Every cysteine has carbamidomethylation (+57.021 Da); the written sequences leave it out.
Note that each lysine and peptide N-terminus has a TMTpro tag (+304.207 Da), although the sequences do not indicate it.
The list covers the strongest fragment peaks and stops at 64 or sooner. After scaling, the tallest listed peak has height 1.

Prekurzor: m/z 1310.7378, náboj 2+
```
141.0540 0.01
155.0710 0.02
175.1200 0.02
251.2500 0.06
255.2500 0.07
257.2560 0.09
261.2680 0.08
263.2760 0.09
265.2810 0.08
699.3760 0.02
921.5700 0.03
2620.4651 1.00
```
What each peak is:
175.1200 → y1 +R
699.3760 → y7
921.5700 → b6
2620.4651 → parent
Assignment: TAAFLLPILSQIYADGPGEALR
Probability correct: 60%
Other possibilities: something else, probability 40%
Observed mass: 2619.461 Da

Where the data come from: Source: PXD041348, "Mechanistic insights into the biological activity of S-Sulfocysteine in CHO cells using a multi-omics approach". The origin of the sample is Cricetulus griseus. Experimental condition: run type: fraction series; strain: CHO-K1 GS; material: cells; extract: tryptic peptides, high pH reversed-phase fraction; fraction: fraction 4. The digest was prepared with trypsin. MS/MS acquired on timsTOF Pro.